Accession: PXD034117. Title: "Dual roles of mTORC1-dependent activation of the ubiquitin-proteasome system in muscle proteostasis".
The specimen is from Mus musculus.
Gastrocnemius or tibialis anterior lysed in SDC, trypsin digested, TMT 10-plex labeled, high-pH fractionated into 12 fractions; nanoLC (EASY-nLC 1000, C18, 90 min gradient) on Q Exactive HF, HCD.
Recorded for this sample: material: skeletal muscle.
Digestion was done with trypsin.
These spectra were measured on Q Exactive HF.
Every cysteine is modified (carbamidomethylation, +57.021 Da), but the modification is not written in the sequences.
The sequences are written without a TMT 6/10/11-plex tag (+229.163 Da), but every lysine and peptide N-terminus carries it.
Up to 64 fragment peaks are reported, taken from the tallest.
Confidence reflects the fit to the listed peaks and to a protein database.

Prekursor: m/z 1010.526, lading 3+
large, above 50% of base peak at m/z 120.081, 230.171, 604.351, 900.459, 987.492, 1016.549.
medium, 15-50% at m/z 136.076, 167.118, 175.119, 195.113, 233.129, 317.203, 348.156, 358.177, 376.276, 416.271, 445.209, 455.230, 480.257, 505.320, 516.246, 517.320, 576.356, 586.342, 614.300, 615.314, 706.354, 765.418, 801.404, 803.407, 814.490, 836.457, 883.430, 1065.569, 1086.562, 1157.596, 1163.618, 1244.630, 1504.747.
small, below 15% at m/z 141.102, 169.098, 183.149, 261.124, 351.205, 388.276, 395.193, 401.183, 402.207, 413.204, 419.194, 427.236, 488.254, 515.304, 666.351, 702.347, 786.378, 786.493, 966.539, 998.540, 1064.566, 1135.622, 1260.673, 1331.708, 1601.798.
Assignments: 175.119 -> y1, 480.257 -> y4, 706.354 -> y6, 803.407 -> y7, 402.207 -> y7^2+, 900.459 -> y8, 987.492 -> y9, 1086.562 -> y10, 1157.596 -> y11, 1244.630 -> y12, 1504.747 -> y14, 1601.798 -> y15, 801.404 -> y15^2+, 317.203 -> b1, 416.271 -> b2, 517.320 -> b3, 604.351 -> b4, 814.490 -> b6, 1016.549 -> b8, 1163.618 -> b9, 1260.673 -> b10, 1331.708 -> b11, 786.378 -> y7-NH3, 883.430 -> y8-NH3, 614.300 -> y12-NH3^2+, 586.342 -> b4-H2O, 998.540 -> b8-H2O, 388.276 -> a2, 576.356 -> a4, 786.493 -> a6, 1135.622 -> a9, 141.102 -> int. PA-CO, 167.118 -> int. PP-CO, 169.098 -> int. PA, 195.113 -> int. PP, 233.129 -> int. PY-CO, 261.124 -> int. PY, 348.156 -> int. PYS, 358.177 -> int. PPY, 395.193 -> int. PPEA, 413.204 -> int. PISD, 419.194 -> int. PYSA, 445.209 -> int. PPYS, 455.230 -> int. PPPY, 516.246 -> int. PPYSA, 615.314 -> int. PPYSAV, 120.081 -> F immonium, 136.076 -> Y immonium, 230.171 -> tag ion
Call: SVTSPISDFPAPPPYSAVSPPPEAFSR
Certainty: confident, 99%
Modified residues: only the fixed ones; Formula: C137[13C]4H210N31[15N]O42; Calculated monoisotopic mass: 3028.5385 Da; Explained intensity: 86%; Bond coverage: 20 of 26; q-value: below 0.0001; Order not shown by the fragments: P5-I6, S7-D8, P14-Y15, P22-E23, A24-S26